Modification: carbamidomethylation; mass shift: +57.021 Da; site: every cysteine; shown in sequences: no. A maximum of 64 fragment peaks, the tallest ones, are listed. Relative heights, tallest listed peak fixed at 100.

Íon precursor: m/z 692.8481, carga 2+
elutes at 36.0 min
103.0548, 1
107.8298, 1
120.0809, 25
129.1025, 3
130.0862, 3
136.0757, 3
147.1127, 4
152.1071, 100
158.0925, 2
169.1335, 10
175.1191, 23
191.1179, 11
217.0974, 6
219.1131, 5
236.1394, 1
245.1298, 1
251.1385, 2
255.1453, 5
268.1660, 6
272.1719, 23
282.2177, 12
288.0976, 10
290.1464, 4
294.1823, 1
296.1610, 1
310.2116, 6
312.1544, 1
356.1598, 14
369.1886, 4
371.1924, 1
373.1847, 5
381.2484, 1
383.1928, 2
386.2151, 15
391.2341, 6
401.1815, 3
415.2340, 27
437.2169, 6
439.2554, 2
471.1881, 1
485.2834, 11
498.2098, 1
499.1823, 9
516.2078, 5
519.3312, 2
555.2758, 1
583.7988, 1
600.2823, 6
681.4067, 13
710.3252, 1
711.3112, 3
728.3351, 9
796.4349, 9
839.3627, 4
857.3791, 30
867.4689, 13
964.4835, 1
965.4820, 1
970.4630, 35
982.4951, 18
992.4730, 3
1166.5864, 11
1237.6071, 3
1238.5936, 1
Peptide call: FAK[Crotonyl]LEQYFDR
Conf.: confident
Modifications: crotonylation on K3
Formula: C66H93N15O18
Calculated monoisotopic mass: 1383.6823 Da
Bond coverage: 8 of 9
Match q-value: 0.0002
Source protein: Ribosome hibernation promoting factor (hpf, P0AFX2)
Protein's organism: Escherichia coli
Measured neutral mass: 1383.682 Da
Residues the ladder does not order: F1-A2
Labelled peaks:
imm(F)	120.08
imm(Y)	136.08
y1-NH3	158.09
y1	175.12
a2	191.12
b2	219.11
int AK[Crotonyl]	268.17
int K[Crotonyl]L-CO	282.22
y2	290.15
int K[Crotonyl]L	310.21
y5-NH3^2	356.16
int LEQ	371.19
int AK[Crotonyl]L	381.25
b3	415.23
y3	437.22
int K[Crotonyl]LE	439.26
y8^2	583.80
y4	600.28
y5-H2O	710.33
y5-NH3	711.31
y5	728.34
y6-H2O	839.36
y6	857.38
y7	970.46
y8	1166.59

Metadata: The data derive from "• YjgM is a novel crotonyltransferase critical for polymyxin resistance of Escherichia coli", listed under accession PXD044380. Sampled organism(s): Escherichia coli. Conditions of this sample: material: whole-cell protein; genotype: wild type; extract: crotonyl-lysine peptide enrichment. The peptides come from proteins digested with trypsin. The spectra come from Q Exactive, and fragmentation was by HCD.